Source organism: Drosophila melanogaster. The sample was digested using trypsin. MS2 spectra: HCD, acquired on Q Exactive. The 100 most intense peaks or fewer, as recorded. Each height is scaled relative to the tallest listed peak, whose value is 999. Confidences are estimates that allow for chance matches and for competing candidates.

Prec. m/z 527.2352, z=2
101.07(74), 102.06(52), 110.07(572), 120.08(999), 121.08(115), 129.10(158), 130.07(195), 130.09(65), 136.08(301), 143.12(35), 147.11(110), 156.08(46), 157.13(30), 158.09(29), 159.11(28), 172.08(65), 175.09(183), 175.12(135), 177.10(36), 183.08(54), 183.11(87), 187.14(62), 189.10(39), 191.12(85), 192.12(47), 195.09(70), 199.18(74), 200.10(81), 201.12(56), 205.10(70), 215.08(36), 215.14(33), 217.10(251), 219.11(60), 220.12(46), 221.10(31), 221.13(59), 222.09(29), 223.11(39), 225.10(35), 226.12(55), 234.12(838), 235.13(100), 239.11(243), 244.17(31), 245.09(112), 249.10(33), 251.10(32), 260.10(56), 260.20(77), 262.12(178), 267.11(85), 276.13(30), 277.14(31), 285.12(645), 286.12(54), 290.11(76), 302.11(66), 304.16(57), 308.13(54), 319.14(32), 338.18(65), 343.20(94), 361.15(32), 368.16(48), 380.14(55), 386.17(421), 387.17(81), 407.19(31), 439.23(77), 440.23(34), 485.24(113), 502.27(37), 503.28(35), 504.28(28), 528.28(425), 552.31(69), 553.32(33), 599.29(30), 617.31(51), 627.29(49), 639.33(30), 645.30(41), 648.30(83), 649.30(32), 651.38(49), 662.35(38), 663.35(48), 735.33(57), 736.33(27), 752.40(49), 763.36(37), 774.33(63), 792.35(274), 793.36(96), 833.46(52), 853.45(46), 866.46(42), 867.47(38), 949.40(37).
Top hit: NFGSYVTHE - confident
Precursor error: -0.5 ppm; Intensity explained: 60%; Observed mass: 1052.456 Da; Stretches of unproven order: N1-F2, H8-E9
Marked peaks:
- 102.06: imm(E)
- 110.07: imm(H)
- 120.08: imm(F)
- 121.08: imm(F) isotope
- 136.08: imm(Y)
- 177.10: internal FG-CO
- 183.11: internal VT-H2O
- 201.12: internal VT
- 205.10: internal FG
- 221.10: internal TH-H2O
- 223.11: internal SY-CO
- 234.12: a2
- 235.13: a2 isotope
- 239.11: internal TH
- 245.09: b2-NH3
- 251.10: internal SY
- 262.12: b2
- 267.11: y2-H2O
- 285.12: y2
- 286.12: y2 isotope
- 290.11: internal GSY-H2O
- 302.11: b3-NH3
- 308.13: internal GSY
- 319.14: b3
- 338.18: internal VTH
- 368.16: y3-H2O
- 386.17: y3
- 387.17: y3 isotope
- 407.19: internal GSYV
- 485.24: y4
- 648.30: y5
- 649.30: y5 isotope
- 735.33: y6
- 736.33: y6 isotope
- 792.35: y7
- 793.36: y7 isotope